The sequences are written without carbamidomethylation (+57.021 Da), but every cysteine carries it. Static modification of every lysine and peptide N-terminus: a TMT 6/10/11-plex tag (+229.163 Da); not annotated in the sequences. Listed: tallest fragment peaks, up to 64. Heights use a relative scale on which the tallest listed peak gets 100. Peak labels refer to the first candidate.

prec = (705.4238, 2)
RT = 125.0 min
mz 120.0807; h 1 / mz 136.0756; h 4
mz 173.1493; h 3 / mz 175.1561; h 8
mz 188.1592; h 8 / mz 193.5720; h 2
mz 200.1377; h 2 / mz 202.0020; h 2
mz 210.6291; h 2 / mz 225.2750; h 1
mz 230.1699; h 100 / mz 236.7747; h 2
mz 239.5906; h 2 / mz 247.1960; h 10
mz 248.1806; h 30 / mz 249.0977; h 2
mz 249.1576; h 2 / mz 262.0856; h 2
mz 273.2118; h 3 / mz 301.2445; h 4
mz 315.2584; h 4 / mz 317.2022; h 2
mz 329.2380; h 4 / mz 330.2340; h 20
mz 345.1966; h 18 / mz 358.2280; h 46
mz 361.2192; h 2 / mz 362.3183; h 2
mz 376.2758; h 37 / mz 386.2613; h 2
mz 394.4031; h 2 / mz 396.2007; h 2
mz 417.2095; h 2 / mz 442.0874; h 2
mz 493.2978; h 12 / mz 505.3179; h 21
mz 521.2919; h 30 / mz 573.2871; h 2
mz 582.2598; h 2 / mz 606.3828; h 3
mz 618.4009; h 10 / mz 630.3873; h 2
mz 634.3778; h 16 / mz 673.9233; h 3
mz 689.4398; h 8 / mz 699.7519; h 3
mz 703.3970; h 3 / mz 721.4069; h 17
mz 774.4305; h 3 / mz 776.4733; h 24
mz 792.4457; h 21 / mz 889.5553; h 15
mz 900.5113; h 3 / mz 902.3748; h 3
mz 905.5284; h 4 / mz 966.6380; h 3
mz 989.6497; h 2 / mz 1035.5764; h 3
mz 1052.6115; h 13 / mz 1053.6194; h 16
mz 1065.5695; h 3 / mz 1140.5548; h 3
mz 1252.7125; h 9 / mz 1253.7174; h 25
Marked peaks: y1 (376.28); y2 (505.32); y3 (618.40); y4 (689.44); y5 (776.47); y6 (889.56); y7 (1052.61); b1 (358.23); b2 (521.29); b3 (634.38); b4 (721.41); b5 (792.45); b6 (905.53); b4-H2O (703.40); b5-H2O (774.43); a1 (330.23); a2 (493.30); a3 (606.38); imm Y (136.08); intact tag (230.17); y7 iso1 (1053.62)
Best candidate: QYISAIEK [99%]
Formula: C59[13C]8H110N12[15N]2O18
Calculated mass: 1408.8332 Da
Precursor mass error: -0.1 ppm
Intensity explained: 69%
Cleavages seen: 7 of 7
From protein: Coiled-coil domain-containing protein 91 (CCDC91, Q7Z6B0)
Residues: 235-242
Measured neutral mass: 1408.833 Da
Residues the ladder does not order: none

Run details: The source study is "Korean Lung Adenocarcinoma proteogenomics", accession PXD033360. Source species: Homo sapiens. Sample conditions: material: lung tissue; clinical group: never-smoker lung adenocarcinoma without EGFR or ALK alteration; extract: tryptic peptides, high-pH reversed-phase fraction, global proteome; fraction: 5. The protein sample was treated with trypsin for digestion. Spectra from Q Exactive, fragmentation method HCD.